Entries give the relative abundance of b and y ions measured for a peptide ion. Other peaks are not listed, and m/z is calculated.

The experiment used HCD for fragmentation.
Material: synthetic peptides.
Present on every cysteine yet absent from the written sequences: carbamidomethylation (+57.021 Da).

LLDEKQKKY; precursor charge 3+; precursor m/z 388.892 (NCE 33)
182.081 [70] "y1"
227.175 [14] "b2"
310.176 [72] "y2"
347.716 [29] "y5++"
412.237 [64] "y6++"
438.271 [39] "y3"
469.751 [100] "y7++"
526.293 [69] "y8++"
566.330 [24] "y4"
694.425 [35] "y5"
823.467 [17] "y6"
938.494 [23] "y7"

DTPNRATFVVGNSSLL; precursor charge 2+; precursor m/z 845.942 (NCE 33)
132.102 [11] "y1"
217.082 [16] "b2"
245.186 [46] "y2"
332.218 [4] "y3"
419.250 [3] "y4"
452.220 [13] "b8++"
501.754 [27] "b9++"
551.288 [11] "b10++"
579.799 [6] "b11++"
584.279 [11] "b5"
590.314 [6] "y6"
655.316 [11] "b6"
680.336 [14] "b13++"
689.378 [13] "y13++"
689.383 [13] "y7"
756.363 [21] "b7"
788.428 [5] "y15++"
903.432 [51] "b8"
1002.500 [100] "b9"
1101.569 [94] "b10"
1158.590 [31] "b11"
1272.633 [14] "b12"

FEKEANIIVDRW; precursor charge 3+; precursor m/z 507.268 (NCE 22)
205.097 [2] "y1"
277.118 [2] "b2"
288.150 [4] "y4++"
344.692 [12] "y5++"
360.172 [5] "b6++"
361.198 [2] "y2"
401.235 [2] "y6++"
405.213 [1] "b3"
416.714 [18] "b7++"
473.256 [8] "b8++"
476.225 [15] "y3"
522.790 [1] "b9++"
534.256 [1] "b4"
575.294 [100] "y4"
605.293 [2] "b5"
622.343 [6] "y10++"
658.354 [1] "b11++"
686.865 [3] "y11++"
688.378 [40] "y5"
719.336 [28] "b6"
801.462 [3] "y6"
832.420 [44] "b7"
945.504 [2] "b8"

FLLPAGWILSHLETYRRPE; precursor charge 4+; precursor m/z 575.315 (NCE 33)
148.060 [2] "y1"
245.113 [2] "y2"
261.160 [61] "b2"
374.244 [5] "b3"
400.876 [1] "y9+++"
411.217 [3] "y6++"
429.886 [2] "y10+++"
505.276 [3] "y12+++"
532.280 [2] "y8++"
567.302 [1] "y13+++"
586.309 [9] "y14+++"
600.810 [7] "y9++"
609.988 [9] "y15+++"
642.339 [100] "y16+++"
644.326 [30] "y10++"
680.034 [22] "y17+++"
700.868 [53] "y11++"
757.410 [57] "y12++"
821.426 [2] "y6"
850.449 [21] "y13++"
878.960 [77] "y14++"
914.479 [65] "y15++"
963.005 [14] "y16++"

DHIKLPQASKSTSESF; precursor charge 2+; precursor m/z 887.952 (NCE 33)
166.086 [4] "y1"
253.093 [100] "b2"
253.118 [5] "y2"
366.177 [57] "b3"
494.272 [16] "b4"
559.819 [1] "b10++"
570.241 [1] "y5"
584.778 [1] "y11++"
603.336 [2] "b11++"
607.356 [33] "b5"
653.859 [1] "b12++"
697.375 [1] "b13++"
704.409 [1] "b6"
705.367 [1] "y13++"
761.897 [3] "b14++"
761.909 [3] "y14++"
785.368 [6] "y7"
805.413 [2] "b15++"
830.439 [3] "y15++"
832.468 [2] "b7"
872.400 [6] "y8"
903.505 [4] "b8"
943.437 [5] "y9"
990.537 [3] "b9"
1071.495 [2] "y10"
1118.632 [2] "b10"
1168.548 [39] "y11"
1281.632 [8] "y12"
1409.727 [9] "y13"
1522.786 [3] "b14"
1522.811 [3] "y14"

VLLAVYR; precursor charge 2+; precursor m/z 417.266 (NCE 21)
175.119 [1] "y1"
213.160 [53] "b2"
254.648 [1] "y4++"
311.190 [10] "y5++"
326.244 [7] "b3"
338.182 [4] "y2"
367.732 [3] "y6++"
397.281 [2] "b4"
437.251 [12] "y3"
496.349 [1] "b5"
508.288 [37] "y4"
621.372 [100] "y5"
659.413 [1] "b6"
734.456 [9] "y6"

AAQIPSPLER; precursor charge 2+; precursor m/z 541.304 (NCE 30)
143.081 [6] "b2"
175.119 [2] "y1"
271.140 [42] "b3"
349.695 [5] "y6++"
384.224 [6] "b4"
406.237 [1] "y7++"
481.277 [1] "b5"
514.298 [3] "y4"
601.330 [2] "y5"
698.383 [100] "y6"
811.467 [10] "y7"
939.526 [1] "y8"

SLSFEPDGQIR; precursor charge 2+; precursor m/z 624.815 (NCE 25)
175.119 [2] "y1"
201.123 [20] "b2"
288.155 [11] "b3"
288.203 [2] "y2"
294.659 [1] "y5++"
343.185 [6] "y6++"
407.706 [2] "y7++"
416.262 [1] "y3"
435.224 [2] "b4"
473.283 [7] "y4"
481.241 [2] "y8++"
524.757 [6] "y9++"
564.266 [8] "b5"
581.299 [1] "y10++"
588.310 [2] "y5"
685.363 [100] "y6"
776.346 [1] "b7"
814.405 [25] "y7"
833.368 [1] "b8"
961.474 [14] "y8"
1048.506 [29] "y9"
1074.510 [1] "b10"

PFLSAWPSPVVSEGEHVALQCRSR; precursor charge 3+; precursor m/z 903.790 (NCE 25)
175.119 [1] "y1"
245.128 [18] "b2"
262.151 [1] "y2"
358.213 [11] "b3"
445.245 [5] "b4"
516.282 [12] "b5"
563.799 [1] "y9++"
656.831 [1] "y11++"
702.361 [20] "b6"
799.414 [1] "b7"
814.402 [1] "y14++"
886.446 [2] "b8"
912.463 [4] "y16++"
955.979 [4] "y17++"
1004.505 [100] "y18++"
1097.545 [27] "y19++"
1133.063 [10] "y20++"
1176.579 [13] "y21++"
1233.121 [10] "y22++"
1306.656 [2] "y23++"

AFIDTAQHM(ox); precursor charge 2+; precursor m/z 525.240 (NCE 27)
166.053 [4] "y1"
219.113 [65] "b2"
302.131 [1] "y5++"
303.112 [21] "y2"
332.197 [7] "b3"
416.187 [13] "y7++"
431.171 [7] "y3"
447.224 [4] "b4"
489.721 [5] "y8++"
502.208 [16] "y4"
548.271 [3] "b5"
603.255 [36] "y5"
619.309 [1] "b6"
718.282 [100] "y6"
831.367 [85] "y7"
884.426 [1] "b8"
978.435 [2] "y8"

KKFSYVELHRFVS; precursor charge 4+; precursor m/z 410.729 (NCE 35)
106.050 [85] "y1"
129.102 [100] "b2++"
202.636 [1] "b3++"
205.118 [9] "y2"
246.152 [1] "b4++"
257.197 [8] "b2"
323.177 [72] "y5++"
329.519 [2] "y8+++"
377.218 [2] "b6++"
379.719 [53] "y6++"
383.873 [2] "y9+++"
404.266 [3] "b3"
412.884 [1] "y10+++"
430.244 [7] "b10+++"
444.240 [27] "y7++"
479.266 [3] "b11+++"
493.775 [48] "y8++"
498.282 [11] "b8++"
504.605 [3] "y12+++"
508.288 [44] "y4"
566.811 [2] "b9++"
575.306 [7] "y9++"
618.822 [4] "y10++"
644.862 [2] "b10++"
645.347 [50] "y5"
654.361 [6] "b5"
692.356 [3] "y11++"
718.396 [1] "b11++"
753.429 [2] "b6"
758.431 [28] "y6"
882.472 [2] "b7"
887.473 [21] "y7"
986.542 [4] "y8"

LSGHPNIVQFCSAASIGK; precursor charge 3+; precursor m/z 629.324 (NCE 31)
147.113 [18] "y1"
201.123 [7] "b2"
204.134 [28] "y2"
317.218 [16] "y3"
360.195 [15] "b7++"
395.204 [24] "b4"
397.197 [7] "y8++"
404.250 [24] "y4"
409.730 [9] "b8++"
470.731 [4] "y9++"
473.759 [14] "b9++"
475.287 [29] "y5"
546.325 [22] "y6"
606.299 [31] "b6"
633.357 [78] "y7"
719.383 [100] "b7"
793.387 [57] "y8"
818.452 [53] "b8"
940.456 [46] "y9"
946.510 [42] "b9"
1068.514 [18] "y10"
1093.579 [5] "b10"